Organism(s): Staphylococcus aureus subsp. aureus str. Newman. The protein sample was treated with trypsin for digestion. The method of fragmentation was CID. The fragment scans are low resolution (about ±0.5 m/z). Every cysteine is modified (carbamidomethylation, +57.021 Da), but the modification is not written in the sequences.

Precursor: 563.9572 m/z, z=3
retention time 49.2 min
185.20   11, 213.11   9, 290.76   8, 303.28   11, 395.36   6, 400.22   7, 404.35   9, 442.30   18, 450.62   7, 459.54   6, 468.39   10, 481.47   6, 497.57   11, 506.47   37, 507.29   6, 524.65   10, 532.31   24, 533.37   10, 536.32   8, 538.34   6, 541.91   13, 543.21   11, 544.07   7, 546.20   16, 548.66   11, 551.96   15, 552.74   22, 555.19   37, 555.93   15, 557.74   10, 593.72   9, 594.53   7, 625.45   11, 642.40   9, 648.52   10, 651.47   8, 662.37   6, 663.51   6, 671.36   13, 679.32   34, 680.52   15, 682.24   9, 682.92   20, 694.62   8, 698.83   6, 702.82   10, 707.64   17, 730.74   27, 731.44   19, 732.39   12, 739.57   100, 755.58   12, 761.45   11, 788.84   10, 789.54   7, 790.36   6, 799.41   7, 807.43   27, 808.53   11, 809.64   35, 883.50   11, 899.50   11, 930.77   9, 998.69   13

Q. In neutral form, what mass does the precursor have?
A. Multiplying (m/z − 1.00728) by 3 gives a neutral mass of 1688.850 Da.

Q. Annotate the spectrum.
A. y2 +QR at 303.28, y4 +ND at 532.31, y5 +F at 679.32, y6 +Q at 807.43, y6++ at 404.35, y7++ +Q at 468.39, y11++ at 682.24, y12++ +D at 739.57, y13++ +V at 788.84, b2 +LV at 213.11, b6 at 642.40, b7 +L at 755.58, b8 +Q at 883.50, b8++ at 442.30, b9++ +Q at 506.47, b12++ +FND at 694.62, y3-H2O at 400.22, y5-NH3 at 662.37, a2 at 185.20, y4 isotope at 533.37, y6 isotope at 808.53

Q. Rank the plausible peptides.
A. LVDKGELQQFNDQR (prob. 0.99)

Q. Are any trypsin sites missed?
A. Cleavage was missed after K4, for a total of 1.